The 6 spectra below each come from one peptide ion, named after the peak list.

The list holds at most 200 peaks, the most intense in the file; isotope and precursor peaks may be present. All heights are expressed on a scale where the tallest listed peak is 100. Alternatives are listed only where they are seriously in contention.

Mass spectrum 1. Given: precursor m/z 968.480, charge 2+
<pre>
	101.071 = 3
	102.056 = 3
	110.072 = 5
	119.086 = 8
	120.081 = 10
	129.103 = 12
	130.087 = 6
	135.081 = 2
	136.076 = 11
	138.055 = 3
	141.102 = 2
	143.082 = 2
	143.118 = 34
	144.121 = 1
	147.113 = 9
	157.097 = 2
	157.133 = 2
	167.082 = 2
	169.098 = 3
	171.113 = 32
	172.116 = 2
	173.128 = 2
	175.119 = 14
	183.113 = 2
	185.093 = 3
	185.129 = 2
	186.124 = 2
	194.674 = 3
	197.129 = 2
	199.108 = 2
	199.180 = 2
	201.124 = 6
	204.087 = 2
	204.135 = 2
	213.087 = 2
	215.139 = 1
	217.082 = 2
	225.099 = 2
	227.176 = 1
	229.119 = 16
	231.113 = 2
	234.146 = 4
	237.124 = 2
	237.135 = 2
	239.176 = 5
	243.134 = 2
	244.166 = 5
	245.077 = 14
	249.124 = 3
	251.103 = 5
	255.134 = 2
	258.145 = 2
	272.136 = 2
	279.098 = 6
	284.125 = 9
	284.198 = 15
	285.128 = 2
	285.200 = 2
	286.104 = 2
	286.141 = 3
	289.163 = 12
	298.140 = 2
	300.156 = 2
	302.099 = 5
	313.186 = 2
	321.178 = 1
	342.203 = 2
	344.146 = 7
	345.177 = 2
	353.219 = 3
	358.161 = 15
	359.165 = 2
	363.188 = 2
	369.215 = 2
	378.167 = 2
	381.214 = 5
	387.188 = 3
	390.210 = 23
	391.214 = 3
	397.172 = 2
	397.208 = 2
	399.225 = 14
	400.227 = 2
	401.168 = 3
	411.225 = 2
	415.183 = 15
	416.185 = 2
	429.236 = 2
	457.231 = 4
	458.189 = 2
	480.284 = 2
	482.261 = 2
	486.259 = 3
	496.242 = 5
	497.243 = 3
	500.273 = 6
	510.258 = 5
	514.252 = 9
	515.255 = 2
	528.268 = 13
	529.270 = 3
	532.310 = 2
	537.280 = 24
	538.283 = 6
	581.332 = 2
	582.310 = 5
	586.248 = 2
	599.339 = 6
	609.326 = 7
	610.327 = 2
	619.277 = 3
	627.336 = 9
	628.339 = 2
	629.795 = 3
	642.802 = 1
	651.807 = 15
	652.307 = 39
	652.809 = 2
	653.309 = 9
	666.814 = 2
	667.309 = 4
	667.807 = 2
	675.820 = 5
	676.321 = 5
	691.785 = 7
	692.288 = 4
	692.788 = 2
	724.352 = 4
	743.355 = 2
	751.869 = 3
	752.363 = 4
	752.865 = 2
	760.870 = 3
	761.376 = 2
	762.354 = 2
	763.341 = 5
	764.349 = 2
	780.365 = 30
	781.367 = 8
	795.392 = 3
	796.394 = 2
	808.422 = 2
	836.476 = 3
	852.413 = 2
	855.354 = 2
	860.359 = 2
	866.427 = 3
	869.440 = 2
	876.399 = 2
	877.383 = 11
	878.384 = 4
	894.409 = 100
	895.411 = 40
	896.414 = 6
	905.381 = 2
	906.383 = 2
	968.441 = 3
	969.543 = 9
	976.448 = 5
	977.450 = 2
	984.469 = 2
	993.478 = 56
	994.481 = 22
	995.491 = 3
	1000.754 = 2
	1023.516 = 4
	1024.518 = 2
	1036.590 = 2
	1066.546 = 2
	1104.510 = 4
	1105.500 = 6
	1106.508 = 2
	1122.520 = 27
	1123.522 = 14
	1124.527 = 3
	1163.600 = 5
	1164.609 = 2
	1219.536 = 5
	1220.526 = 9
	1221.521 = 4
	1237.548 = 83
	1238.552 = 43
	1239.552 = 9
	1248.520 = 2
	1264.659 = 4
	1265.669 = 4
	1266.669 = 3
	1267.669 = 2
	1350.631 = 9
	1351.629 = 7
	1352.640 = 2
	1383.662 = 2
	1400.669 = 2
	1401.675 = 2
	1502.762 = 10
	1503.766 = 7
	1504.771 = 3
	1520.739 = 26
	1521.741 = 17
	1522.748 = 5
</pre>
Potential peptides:
1) RMKGLIDEVNQDFTNR, probability 0.90
Formula: C81H134N26O27S
Organism: Homo sapiens
Interpreted peaks: y1 at 175.119 | y2 at 289.163 | y3 at 390.210 | y4 at 537.280 | y5 at 652.307 | y6 at 780.365 | y7 at 894.409 | y8 at 993.478 | y9 at 1122.520 | y10 at 1237.548 | y10^2+ at 619.277 | y11 at 1350.631 | y11^2+ at 675.820 | y13 at 1520.739 | y13^2+ at 760.870 | y2-NH3 at 272.136 | y6-H2O at 762.354 | y6-NH3 at 763.341 | y7-H2O at 876.399 | y7-NH3 at 877.383 | y8-NH3 at 976.448 | y9-H2O at 1104.510 | y9-NH3 at 1105.500 | y10-H2O at 1219.536 | y10-NH3 at 1220.526 | y11-H2O^2+ at 666.814 | y11-NH3^2+ at 667.309 | y13-H2O^2+ at 751.869 | y13-NH3^2+ at 752.363 | internal GL-CO at 143.118 | internal GL at 171.113 | internal KG at 186.124 | internal LI-CO at 199.180 | internal ID-CO at 201.124 | internal DE-CO at 217.082 | internal LI at 227.176 | internal ID at 229.119 | internal FT-H2O at 231.113 | internal DE at 245.077 | internal FT at 249.124 | internal GLI at 284.198 | internal LID at 342.203 | internal DEV at 344.146 | internal IDE at 358.161 | internal GLID at 399.225 | internal IDEV at 457.231 | internal DEVN at 458.189 | immonium Q at 101.071 | immonium E at 102.056 | immonium F at 120.081 | internal GL-CO 13C at 144.121 | internal GL 13C at 172.116 | internal GLI 13C at 285.200 | internal IDE 13C at 359.165 | y3 13C at 391.214 | internal GLID 13C at 400.227 | y4 13C at 538.283 | y5 13C at 653.309 | y11-NH3^2+ 13C at 667.807 | y11^2+ 13C at 676.321 | y13-NH3^2+ 13C at 752.865 | y13^2+ 13C at 761.376 | y6-NH3 13C at 764.349 | y6 13C at 781.367 | y7-NH3 13C at 878.384 | y7 13C at 895.411 | y7 13C2 at 896.414 | y8-NH3 13C at 977.450 | y8 13C at 994.481 | y8 13C2 at 995.491 | y9-NH3 13C at 1106.508 | y9 13C at 1123.522 | y9 13C2 at 1124.527 | y10-NH3 13C at 1221.521 | y10 13C at 1238.552 | y10 13C2 at 1239.552 | y11 13C at 1351.629 | y11 13C2 at 1352.640 | y13 13C at 1521.741 | y13 13C2 at 1522.748

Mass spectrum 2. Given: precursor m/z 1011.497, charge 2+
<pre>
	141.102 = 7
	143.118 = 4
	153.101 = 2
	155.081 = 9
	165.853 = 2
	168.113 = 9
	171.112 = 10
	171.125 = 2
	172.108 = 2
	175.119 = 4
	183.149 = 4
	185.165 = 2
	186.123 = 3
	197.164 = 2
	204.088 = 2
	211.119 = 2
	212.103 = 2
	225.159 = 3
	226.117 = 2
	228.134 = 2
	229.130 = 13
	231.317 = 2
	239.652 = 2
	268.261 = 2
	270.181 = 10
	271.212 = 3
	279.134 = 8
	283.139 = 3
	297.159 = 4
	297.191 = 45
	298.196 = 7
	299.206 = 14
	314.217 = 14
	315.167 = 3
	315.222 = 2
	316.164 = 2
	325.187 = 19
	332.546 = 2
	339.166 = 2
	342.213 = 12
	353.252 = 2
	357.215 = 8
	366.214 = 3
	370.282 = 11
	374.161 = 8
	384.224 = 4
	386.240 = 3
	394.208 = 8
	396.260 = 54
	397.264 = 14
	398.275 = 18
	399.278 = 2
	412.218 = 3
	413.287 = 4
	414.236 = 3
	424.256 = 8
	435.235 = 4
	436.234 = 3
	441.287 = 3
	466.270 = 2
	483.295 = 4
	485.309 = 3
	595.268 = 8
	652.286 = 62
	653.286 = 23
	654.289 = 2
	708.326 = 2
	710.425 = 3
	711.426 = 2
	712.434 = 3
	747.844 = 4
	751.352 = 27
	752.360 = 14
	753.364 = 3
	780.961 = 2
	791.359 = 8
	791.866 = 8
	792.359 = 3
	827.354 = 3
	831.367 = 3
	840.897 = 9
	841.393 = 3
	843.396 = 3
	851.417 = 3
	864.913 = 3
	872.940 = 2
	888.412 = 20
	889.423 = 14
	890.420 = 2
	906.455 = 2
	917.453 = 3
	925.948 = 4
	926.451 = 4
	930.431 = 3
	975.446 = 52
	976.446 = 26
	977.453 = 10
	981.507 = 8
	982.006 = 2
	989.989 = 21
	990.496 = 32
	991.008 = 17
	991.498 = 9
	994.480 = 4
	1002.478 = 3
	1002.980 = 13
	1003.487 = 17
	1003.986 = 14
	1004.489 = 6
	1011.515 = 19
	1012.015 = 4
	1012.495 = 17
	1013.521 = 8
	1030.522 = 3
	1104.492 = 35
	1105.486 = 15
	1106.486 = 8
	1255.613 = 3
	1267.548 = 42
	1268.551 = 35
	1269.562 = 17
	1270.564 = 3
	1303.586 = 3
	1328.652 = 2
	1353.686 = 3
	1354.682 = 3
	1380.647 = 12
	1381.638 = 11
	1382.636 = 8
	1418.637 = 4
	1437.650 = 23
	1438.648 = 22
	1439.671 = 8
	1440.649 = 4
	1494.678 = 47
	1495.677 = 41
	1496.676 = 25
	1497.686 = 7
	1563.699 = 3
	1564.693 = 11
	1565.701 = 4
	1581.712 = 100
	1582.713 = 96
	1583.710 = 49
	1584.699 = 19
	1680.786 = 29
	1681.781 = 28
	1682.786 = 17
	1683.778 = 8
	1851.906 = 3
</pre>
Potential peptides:
1) [+43.0058]-KGLVSGGLYESHVGC[+57.0215]RPY, probability 0.99
Formula: C88H136N26O27S
Organism: Homo sapiens
Interpreted peaks: y2 at 279.134 | y3 at 435.235 | y4 at 595.268 | y5 at 652.286 | y6 at 751.352 | y7 at 888.412 | y8 at 975.446 | y9 at 1104.492 | y10 at 1267.548 | y11 at 1380.647 | y12 at 1437.650 | y13 at 1494.678 | y13^2+ at 747.844 | y14 at 1581.712 | y14^2+ at 791.359 | y15 at 1680.786 | y15^2+ at 840.897 | y17^2+ at 925.948 | b1 at 172.108 | b2 at 229.130 | b3 at 342.213 | b4 at 441.287 | y14-H2O at 1563.699 | y14-NH3 at 1564.693 | b2-H2O at 211.119 | b2-NH3 at 212.103 | b3-NH3 at 325.187 | b4-NH3 at 424.256 | b10-NH3 at 1030.522 | b13-NH3 at 1353.686 | a3 at 314.217 | a4 at 413.287 | precursor-H2O^2+ at 1002.478 | precursor-NH3^2+ at 1002.980 | internal GL-CO at 143.118 | internal GL at 171.112 | internal GGL at 228.134 | internal GLV at 270.181 | internal SGGL at 315.167 | internal GLVS at 357.215 | internal GC[+57.0215]R at 374.161 | a3 13C at 315.222 | y5 13C at 653.286 | y5 13C2 at 654.289 | y6 13C at 752.360 | y6 13C2 at 753.364 | y14^2+ 13C at 791.866 | y15^2+ 13C at 841.393 | y7 13C at 889.423 | y7 13C2 at 890.420 | y17^2+ 13C at 926.451 | y8 13C at 976.446 | y8 13C2 at 977.453 | precursor-NH3^2+ 13C at 1003.487 | precursor-NH3^2+ 13C2 at 1003.986 | precursor-NH3^2+ 13C3 at 1004.489 | y9 13C at 1105.486 | y9 13C2 at 1106.486 | y10 13C at 1268.551 | y10 13C2 at 1269.562 | y10 13C3 at 1270.564 | b13-NH3 13C at 1354.682 | y11 13C at 1381.638 | y11 13C2 at 1382.636 | y12 13C at 1438.648 | y13 13C at 1495.677 | y13 13C2 at 1496.676 | y13 13C3 at 1497.686 | y14-NH3 13C at 1565.701 | y14 13C at 1582.713 | y14 13C2 at 1583.710 | y14 13C3 at 1584.699 | y15 13C at 1681.781 | y15 13C2 at 1682.786 | y15 13C3 at 1683.778

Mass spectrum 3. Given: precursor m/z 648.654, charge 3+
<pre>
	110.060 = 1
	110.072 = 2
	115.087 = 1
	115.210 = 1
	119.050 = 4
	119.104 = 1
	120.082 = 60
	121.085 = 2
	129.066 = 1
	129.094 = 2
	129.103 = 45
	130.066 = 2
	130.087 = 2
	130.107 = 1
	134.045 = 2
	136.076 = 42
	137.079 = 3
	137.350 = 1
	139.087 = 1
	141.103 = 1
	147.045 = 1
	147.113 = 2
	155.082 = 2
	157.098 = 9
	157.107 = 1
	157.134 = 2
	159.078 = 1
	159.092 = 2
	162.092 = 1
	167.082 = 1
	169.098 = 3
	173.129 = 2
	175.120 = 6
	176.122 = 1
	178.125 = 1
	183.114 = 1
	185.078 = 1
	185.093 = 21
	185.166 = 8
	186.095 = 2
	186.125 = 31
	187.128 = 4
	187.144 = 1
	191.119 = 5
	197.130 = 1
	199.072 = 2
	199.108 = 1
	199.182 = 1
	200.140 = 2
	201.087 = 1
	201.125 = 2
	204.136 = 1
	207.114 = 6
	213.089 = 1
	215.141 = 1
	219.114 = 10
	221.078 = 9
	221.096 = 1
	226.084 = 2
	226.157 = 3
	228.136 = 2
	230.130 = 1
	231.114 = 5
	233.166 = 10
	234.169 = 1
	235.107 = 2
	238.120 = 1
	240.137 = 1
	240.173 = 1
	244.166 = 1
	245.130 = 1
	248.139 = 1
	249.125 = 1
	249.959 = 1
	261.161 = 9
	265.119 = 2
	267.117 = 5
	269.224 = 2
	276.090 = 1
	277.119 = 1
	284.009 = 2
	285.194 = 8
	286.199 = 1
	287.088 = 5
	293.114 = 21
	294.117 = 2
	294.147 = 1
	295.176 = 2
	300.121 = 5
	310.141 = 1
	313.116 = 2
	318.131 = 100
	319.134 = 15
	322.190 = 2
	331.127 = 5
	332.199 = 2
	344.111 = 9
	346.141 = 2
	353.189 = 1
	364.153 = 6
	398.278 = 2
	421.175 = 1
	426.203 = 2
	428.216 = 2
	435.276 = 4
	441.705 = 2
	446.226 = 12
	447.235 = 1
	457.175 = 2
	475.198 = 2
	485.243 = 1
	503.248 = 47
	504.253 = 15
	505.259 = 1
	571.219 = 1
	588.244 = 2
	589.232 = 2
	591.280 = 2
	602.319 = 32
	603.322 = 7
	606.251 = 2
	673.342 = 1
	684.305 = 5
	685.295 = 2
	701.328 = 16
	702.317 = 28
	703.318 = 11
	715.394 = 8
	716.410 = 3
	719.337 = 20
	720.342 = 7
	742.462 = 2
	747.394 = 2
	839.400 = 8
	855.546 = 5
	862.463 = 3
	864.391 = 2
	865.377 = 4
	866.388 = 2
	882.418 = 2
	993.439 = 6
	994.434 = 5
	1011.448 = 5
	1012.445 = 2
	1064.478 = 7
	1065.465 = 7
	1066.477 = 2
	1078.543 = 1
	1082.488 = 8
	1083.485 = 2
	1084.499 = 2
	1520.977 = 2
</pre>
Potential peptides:
1) QFSENIYEAFLVGKPSD, probability 0.99
Formula: C89H130N20O29
Organism: Homo sapiens
Interpreted peaks: y1 at 134.045 | y2 at 221.078 | y3 at 318.131 | y4 at 446.226 | y5 at 503.248 | y6 at 602.319 | y7 at 715.394 | y8 at 862.463 | b5 at 606.251 | b6 at 719.337 | b8 at 1011.448 | b9 at 1082.488 | y3-H2O at 300.121 | y4-H2O at 428.216 | y5-H2O at 485.243 | b3-NH3 at 346.141 | b5-H2O at 588.244 | b5-NH3 at 589.232 | b6-H2O at 701.328 | b6-NH3 at 702.317 | b7-H2O at 864.391 | b7-NH3 at 865.377 | b8-H2O at 993.439 | b9-H2O at 1064.478 | b9-NH3 at 1065.465 | a2 at 248.139 | internal VG-CO at 129.103 | internal VG at 157.098 | internal PS-H2O at 167.082 | internal PS at 185.093 | internal GK at 186.125 | internal AF-CO at 191.119 | internal NI-CO at 200.140 | internal EA at 201.087 | internal FS-CO at 207.114 | internal AF at 219.114 | internal KP at 226.157 | internal NI at 228.136 | internal FL-CO at 233.166 | internal FS at 235.107 | internal FL at 261.161 | internal YE-CO at 265.119 | internal VGK at 285.194 | internal YE at 293.114 | internal SEN-H2O at 313.116 | internal SEN at 331.127 | internal AFL at 332.199 | internal FSE at 364.153 | internal LVGK at 398.278 | immonium F at 120.082 | immonium Y at 136.076 | immonium F 13C at 121.085 | internal VG-CO 13C at 130.107 | immonium Y 13C at 137.079 | internal PS 13C at 186.095 | internal GK 13C at 187.128 | internal FL-CO 13C at 234.169 | internal VGK 13C at 286.199 | internal YE 13C at 294.117 | y3 13C at 319.134 | y5 13C at 504.253 | y5 13C2 at 505.259 | y6 13C at 603.322 | b6-NH3 13C at 703.318 | b6 13C at 720.342 | b7-NH3 13C at 866.388 | b8-H2O 13C at 994.434 | b8 13C at 1012.445 | b9-NH3 13C at 1066.477 | b9 13C at 1083.485

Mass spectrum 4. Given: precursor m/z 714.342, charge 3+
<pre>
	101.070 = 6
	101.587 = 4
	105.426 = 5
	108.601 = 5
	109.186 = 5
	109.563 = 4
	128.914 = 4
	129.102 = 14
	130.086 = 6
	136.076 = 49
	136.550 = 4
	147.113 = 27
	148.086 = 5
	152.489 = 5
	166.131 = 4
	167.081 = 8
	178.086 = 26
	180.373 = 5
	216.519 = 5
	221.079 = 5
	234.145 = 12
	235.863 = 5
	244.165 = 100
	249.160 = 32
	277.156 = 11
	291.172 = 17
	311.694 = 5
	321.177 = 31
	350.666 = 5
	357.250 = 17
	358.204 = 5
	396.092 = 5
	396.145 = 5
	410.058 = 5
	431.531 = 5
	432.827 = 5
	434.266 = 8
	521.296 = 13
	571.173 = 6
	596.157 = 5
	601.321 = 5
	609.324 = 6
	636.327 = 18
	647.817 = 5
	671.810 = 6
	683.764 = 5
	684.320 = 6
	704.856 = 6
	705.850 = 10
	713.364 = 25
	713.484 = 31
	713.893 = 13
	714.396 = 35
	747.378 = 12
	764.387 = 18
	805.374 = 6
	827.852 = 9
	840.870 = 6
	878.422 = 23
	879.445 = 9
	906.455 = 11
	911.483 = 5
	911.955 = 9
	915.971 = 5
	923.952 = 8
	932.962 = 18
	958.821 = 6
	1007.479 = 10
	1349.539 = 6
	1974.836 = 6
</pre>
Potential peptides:
1) [+43.0058]-RADLAKYIC[+57.0215]ENQDSISSK, probability 0.98
Formula: C88H145N27O33S
Organism: Homo sapiens
Interpreted peaks: y1 at 147.113 | y2 at 234.145 | y3 at 321.177 | y4 at 434.266 | y5 at 521.296 | y6 at 636.327 | y7 at 764.387 | y8 at 878.422 | y9 at 1007.479 | y1-H2O at 129.102 | y1-NH3 at 130.086 | immonium Q at 101.070 | immonium Y at 136.076

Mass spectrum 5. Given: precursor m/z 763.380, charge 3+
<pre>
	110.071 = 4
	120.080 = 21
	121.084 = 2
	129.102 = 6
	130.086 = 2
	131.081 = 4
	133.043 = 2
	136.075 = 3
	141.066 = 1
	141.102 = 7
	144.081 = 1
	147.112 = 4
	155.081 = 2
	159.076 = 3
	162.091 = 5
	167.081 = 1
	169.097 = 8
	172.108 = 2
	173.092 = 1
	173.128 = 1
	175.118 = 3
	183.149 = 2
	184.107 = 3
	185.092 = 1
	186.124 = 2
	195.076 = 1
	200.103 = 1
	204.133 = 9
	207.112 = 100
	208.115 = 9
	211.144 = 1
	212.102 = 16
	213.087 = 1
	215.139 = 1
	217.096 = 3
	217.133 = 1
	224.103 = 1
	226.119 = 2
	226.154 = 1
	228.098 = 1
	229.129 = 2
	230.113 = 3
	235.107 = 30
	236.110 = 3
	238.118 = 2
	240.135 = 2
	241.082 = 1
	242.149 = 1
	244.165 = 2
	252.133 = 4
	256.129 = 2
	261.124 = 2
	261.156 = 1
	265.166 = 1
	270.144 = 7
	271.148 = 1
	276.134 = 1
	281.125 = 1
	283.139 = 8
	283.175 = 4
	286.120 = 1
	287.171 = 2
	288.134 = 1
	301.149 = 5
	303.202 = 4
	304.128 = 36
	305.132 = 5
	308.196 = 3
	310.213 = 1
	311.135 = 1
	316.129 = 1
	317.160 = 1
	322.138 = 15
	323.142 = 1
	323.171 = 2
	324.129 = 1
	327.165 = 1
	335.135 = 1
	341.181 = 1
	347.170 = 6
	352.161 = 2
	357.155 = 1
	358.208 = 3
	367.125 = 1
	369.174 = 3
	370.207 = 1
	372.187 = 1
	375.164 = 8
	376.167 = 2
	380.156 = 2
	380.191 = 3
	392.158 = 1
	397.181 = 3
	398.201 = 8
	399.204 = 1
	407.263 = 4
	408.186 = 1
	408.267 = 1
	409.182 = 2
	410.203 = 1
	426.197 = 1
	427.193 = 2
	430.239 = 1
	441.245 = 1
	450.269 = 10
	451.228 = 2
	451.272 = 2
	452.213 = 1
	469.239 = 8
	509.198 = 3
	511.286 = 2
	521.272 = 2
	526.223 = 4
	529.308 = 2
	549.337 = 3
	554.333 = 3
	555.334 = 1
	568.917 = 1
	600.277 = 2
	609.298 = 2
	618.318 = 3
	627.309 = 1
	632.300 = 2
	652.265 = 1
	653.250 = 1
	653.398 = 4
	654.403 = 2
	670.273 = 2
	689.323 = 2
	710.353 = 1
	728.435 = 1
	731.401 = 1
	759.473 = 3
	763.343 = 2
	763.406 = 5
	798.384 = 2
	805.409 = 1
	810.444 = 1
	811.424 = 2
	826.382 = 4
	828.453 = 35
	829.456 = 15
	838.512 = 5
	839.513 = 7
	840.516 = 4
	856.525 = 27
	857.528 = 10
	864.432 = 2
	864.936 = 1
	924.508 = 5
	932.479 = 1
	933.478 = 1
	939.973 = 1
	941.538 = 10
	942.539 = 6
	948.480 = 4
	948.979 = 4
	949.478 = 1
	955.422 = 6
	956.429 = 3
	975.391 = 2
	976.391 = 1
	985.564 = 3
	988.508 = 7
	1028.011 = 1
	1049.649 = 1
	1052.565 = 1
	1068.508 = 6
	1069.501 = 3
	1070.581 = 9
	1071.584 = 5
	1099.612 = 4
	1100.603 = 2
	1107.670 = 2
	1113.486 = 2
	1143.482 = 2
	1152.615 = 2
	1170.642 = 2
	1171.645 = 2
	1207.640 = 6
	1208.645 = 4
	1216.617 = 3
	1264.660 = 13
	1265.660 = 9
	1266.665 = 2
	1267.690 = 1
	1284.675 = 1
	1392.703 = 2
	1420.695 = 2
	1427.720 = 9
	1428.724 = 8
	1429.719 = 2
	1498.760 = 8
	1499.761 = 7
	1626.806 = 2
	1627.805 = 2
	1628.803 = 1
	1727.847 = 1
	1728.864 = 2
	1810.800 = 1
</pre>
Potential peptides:
1) SFSAPATQAYGHEIPLRN[+0.9840]GTLG, probability 0.99
Formula: C101H154N28O33
Organism: Homo sapiens
Interpreted peaks: y6 at 618.318 | y7 at 731.401 | y8 at 828.453 | y9 at 941.538 | y10 at 1070.581 | y11 at 1207.640 | y12 at 1264.660 | y13 at 1427.720 | y14 at 1498.760 | y15 at 1626.806 | y16^2+ at 864.432 | y18^2+ at 948.480 | b2 at 235.107 | b3 at 322.138 | y6-NH3^2+ at 301.149 | y8-H2O at 810.444 | y8-NH3 at 811.424 | y9-NH3 at 924.508 | y10-H2O at 1052.565 | y18-NH3^2+ at 939.973 | b2-H2O at 217.096 | b3-H2O at 304.128 | b4-H2O at 375.164 | a2 at 207.112 | internal SA-CO at 131.081 | internal SA-H2O at 141.066 | internal AP-CO at 141.102 | internal AT-H2O at 155.081 | internal SA at 159.076 | internal AP at 169.097 | internal QA-CO at 172.108 | internal AT at 173.092 | internal IP-CO at 183.149 | internal QA at 200.103 | internal IP at 211.144 | internal TQ-H2O at 212.102 | internal TL at 215.139 | internal TQ at 230.113 | internal SAP-H2O at 238.118 | internal APA at 240.135 | internal PAT-H2O at 252.133 | internal SAP at 256.129 | internal PAT at 270.144 | internal GHE at 324.129 | internal SAPA at 327.165 | internal APAT at 341.181 | internal ATQA at 372.187 | internal HEI at 380.191 | internal PATQ at 398.201 | internal PATQA at 469.239 | internal PATQAY at 632.300 | immonium H at 110.071 | immonium F at 120.080 | immonium Y at 136.075 | immonium F 13C at 121.084 | a2 13C at 208.115 | b2 13C at 236.110 | internal PAT 13C at 271.148 | b3-H2O 13C at 305.132 | b3 13C at 323.142 | b4-H2O 13C at 376.167 | internal PATQ 13C at 399.204 | y8 13C at 829.456 | y16^2+ 13C at 864.936 | y9 13C at 942.539 | y18^2+ 13C at 948.979 | y18^2+ 13C2 at 949.478 | y10 13C at 1071.584 | y11 13C at 1208.645 | y12 13C at 1265.660 | y12 13C2 at 1266.665 | y13 13C at 1428.724 | y13 13C2 at 1429.719 | y14 13C at 1499.761 | y15 13C at 1627.805 | y15 13C2 at 1628.803

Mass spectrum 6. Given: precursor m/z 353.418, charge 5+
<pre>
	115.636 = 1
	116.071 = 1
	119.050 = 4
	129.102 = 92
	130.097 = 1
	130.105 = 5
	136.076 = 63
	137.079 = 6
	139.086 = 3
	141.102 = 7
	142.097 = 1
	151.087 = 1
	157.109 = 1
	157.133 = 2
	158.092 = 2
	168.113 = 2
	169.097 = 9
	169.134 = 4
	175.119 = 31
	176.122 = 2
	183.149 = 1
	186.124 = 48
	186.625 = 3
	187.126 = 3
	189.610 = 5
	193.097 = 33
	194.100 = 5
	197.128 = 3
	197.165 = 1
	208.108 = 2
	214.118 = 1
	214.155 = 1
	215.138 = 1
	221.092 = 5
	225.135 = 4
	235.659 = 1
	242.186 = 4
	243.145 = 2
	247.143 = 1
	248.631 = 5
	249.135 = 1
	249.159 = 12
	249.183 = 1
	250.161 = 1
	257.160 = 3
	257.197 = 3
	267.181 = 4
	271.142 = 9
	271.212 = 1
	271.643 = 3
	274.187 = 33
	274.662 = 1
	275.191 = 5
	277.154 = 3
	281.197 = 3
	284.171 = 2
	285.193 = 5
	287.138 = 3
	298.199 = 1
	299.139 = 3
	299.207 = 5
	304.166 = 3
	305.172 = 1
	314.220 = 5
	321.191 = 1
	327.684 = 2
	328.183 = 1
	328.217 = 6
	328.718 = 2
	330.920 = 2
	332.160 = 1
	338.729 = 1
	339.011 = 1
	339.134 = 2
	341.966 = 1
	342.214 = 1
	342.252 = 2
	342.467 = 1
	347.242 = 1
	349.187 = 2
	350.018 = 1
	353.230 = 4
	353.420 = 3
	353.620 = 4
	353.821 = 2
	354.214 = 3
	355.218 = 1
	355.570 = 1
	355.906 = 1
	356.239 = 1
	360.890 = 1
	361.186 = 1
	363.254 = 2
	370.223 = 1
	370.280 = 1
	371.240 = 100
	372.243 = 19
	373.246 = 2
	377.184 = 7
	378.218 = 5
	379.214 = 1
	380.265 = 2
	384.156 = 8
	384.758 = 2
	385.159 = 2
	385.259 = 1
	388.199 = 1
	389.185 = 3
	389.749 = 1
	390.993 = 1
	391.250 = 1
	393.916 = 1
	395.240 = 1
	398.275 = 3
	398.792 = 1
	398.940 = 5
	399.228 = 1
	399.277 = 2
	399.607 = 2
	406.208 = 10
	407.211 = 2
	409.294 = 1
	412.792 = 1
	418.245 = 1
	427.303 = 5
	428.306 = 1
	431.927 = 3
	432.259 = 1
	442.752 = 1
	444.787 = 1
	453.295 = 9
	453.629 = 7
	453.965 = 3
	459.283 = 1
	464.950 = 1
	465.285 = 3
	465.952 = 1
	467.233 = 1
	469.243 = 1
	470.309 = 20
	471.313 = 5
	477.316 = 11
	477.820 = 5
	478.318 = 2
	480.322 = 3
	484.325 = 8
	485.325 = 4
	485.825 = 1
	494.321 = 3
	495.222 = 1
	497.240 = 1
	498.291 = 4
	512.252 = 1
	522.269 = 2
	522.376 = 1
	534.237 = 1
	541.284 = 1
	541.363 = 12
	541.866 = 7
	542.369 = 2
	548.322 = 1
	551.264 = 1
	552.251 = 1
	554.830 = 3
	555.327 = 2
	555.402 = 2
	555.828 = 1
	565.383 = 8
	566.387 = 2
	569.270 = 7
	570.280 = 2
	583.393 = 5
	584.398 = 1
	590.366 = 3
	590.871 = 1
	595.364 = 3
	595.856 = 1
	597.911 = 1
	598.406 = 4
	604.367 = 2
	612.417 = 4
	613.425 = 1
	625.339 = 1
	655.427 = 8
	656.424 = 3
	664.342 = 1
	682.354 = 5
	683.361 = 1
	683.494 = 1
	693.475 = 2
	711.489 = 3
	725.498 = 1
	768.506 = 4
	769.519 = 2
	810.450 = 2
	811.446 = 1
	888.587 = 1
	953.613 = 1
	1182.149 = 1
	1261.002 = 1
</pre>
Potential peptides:
1) GKGYYLKGKIGKVPVR, probability 0.99
Formula: C83H139N23O19
Organism: Homo sapiens
Interpreted peaks: y1 at 175.119 | y2 at 274.187 | y3 at 371.240 | y4 at 470.309 | y4^2+ at 235.659 | y5 at 598.406 | y6 at 655.427 | y6^2+ at 328.217 | y7 at 768.506 | y7^2+ at 384.758 | y9^2+ at 477.316 | y10^2+ at 541.363 | y11^2+ at 597.911 | y11^3+ at 398.940 | y12^3+ at 453.295 | b2 at 186.124 | b3 at 243.145 | b4 at 406.208 | b5 at 569.270 | b6 at 682.354 | b7 at 810.450 | b9^2+ at 498.291 | b10^2+ at 554.830 | b10^3+ at 370.223 | b12^3+ at 431.927 | b13^3+ at 464.950 | y1-H2O at 157.109 | y1-NH3 at 158.092 | y2-NH3 at 257.160 | y3-H2O at 353.230 | b2-H2O at 168.113 | b2-NH3 at 169.097 | b3-H2O at 225.135 | b4-H2O at 388.199 | b4-NH3 at 389.185 | b5-H2O at 551.264 | b6-H2O at 664.342 | precursor-NH3^5+ at 350.018 | precursor^5+ at 353.420 | internal VP-CO at 169.134 | internal GY-CO at 193.097 | internal VP at 197.128 | internal GY at 221.092 | internal LK at 242.186 | internal YL-CO at 249.159 | internal YL at 277.154 | internal GKV at 285.193 | internal LKG at 299.207 | internal KGK at 314.220 | internal KGY at 349.187 | internal GYY at 384.156 | internal IGKV at 398.275 | internal LKGK at 427.303 | internal GYYL at 497.240 | internal KGYY at 512.252 | immonium Y at 136.076 | immonium Y 13C at 137.079 | y1 13C at 176.122 | b2 13C at 187.126 | internal GY-CO 13C at 194.100 | internal YL-CO 13C at 250.161 | y2 13C at 275.191 | y6^2+ 13C at 328.718 | precursor^5+ 13C at 353.620 | precursor^5+ 13C2 at 353.821 | y3 13C at 372.243 | y3 13C2 at 373.246 | internal GYY 13C at 385.159 | y7^2+ 13C at 385.259 | y11^3+ 13C at 399.277 | b4 13C at 407.211 | internal LKGK 13C at 428.306 | b12^3+ 13C at 432.259 | y12^3+ 13C at 453.629 | y12^3+ 13C2 at 453.965 | y4 13C at 471.313 | y9^2+ 13C at 477.820 | y9^2+ 13C2 at 478.318 | y10^2+ 13C at 541.866 | y10^2+ 13C2 at 542.369 | b10^2+ 13C at 555.327 | b10^2+ 13C2 at 555.828 | b6 13C at 683.361 | b7 13C at 811.446

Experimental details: In terms of species, the sample is from Homo sapiens. Fragmented using HCD.